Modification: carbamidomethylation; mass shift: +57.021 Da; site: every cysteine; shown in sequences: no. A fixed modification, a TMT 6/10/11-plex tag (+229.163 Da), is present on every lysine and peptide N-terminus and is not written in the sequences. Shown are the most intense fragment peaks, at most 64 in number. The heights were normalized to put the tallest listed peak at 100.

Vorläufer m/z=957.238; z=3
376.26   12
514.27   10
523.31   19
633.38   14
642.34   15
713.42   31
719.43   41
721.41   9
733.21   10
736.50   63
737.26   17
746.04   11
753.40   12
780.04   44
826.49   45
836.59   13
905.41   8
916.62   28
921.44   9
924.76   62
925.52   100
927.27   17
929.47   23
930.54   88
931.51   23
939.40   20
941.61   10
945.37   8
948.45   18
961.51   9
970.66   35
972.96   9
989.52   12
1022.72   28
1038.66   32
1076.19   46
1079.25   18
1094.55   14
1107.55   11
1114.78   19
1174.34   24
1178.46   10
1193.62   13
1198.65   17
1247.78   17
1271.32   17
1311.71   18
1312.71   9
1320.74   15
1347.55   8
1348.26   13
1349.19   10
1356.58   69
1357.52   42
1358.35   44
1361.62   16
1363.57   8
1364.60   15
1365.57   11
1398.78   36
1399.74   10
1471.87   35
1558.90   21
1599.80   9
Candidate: VGQQAIVLCISPSKPNPVFK
P(correct): 99%
PTMs: only the fixed ones | Monoisotopic mass: 2868.6868 Da | Bond coverage: 14 of 19 | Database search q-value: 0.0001 | Protein match: Nuclear respiratory factor 1 (NRF1, Q16656) | Species: Homo sapiens | Neutral mass: 2868.692 Da | Stretches of unproven order: G2-Q3, P12-K14, P15-N16, P17-V18
Ion assignments: 376.26 -> y1 | 514.27 -> b3 | 523.31 -> y2 | 642.34 -> b4 | 713.42 -> b5 | 719.43 -> y4 | 736.50 -> y9++ | 780.04 -> y10++ | 826.49 -> b6 | 836.59 -> y11++ | 916.62 -> y12++ | 925.52 -> b7 | 930.54 -> y6 | 931.51 -> y6 isotope | 961.51 -> b14-H2O++ | 970.66 -> b14++ | 972.96 -> y13++ | 1022.72 -> y14++ | 1038.66 -> b8 | 1076.19 -> b16++ | 1079.25 -> y15++ | 1114.78 -> y16++ | 1174.34 -> b18++ | 1198.65 -> b9 | 1247.78 -> b19++ | 1271.32 -> y19++ | 1311.71 -> b10 | 1312.71 -> b10 isotope | 1398.78 -> b11 | 1399.74 -> b11 isotope | 1471.87 -> y9 | 1558.90 -> y10

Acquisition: The biological source of the sample is Homo sapiens. Proteolysis was carried out with trypsin. Acquisition details: instrument Orbitrap Fusion Lumos, fragmentation CID. Fragment tolerance: 0.5 m/z.